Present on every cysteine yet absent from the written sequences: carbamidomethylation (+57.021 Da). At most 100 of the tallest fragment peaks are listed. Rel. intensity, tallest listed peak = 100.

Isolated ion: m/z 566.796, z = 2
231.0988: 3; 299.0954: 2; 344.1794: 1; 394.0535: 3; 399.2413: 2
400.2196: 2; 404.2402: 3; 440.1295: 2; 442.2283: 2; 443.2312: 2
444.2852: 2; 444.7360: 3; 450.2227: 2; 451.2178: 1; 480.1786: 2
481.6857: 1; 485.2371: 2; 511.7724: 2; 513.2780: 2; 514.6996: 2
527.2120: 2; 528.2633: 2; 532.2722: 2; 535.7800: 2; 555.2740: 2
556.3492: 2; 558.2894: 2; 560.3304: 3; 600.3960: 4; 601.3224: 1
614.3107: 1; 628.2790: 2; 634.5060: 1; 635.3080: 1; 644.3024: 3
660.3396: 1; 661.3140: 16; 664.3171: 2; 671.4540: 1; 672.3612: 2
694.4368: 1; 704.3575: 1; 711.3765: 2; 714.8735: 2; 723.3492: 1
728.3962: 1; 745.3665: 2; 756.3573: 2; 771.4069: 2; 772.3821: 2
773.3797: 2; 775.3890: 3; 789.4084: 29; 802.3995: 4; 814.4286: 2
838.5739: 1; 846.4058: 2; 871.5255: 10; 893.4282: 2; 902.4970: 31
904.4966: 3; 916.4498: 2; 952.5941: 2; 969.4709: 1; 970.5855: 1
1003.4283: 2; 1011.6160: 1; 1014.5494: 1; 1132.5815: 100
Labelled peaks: 532.27 is y5, 661.31 is y6 +E, 789.41 is y7 +K, 902.50 is y8 +I, 231.10 is b2 +TE, 344.18 is b3 +I, 601.32 is b5 +KE, 771.41 is y7-H2O, 772.38 is y7-NH3, 443.23 is y8-NH3^2, 969.47 is b9-NH3, 485.24 is b9-NH3^2, 558.29 is prec-NH3^2, 1132.58 is prec, 773.38 is y7-NH3 isotope
Best candidate: TEIKEENAAK
Confidence in the match: 50%

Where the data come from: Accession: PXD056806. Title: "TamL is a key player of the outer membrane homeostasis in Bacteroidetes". The sample derives from Flavobacterium johnsoniae. Sample conditions: medium: CYE medium. The proteins were cleaved with trypsin. Instrument: timsTOF Pro.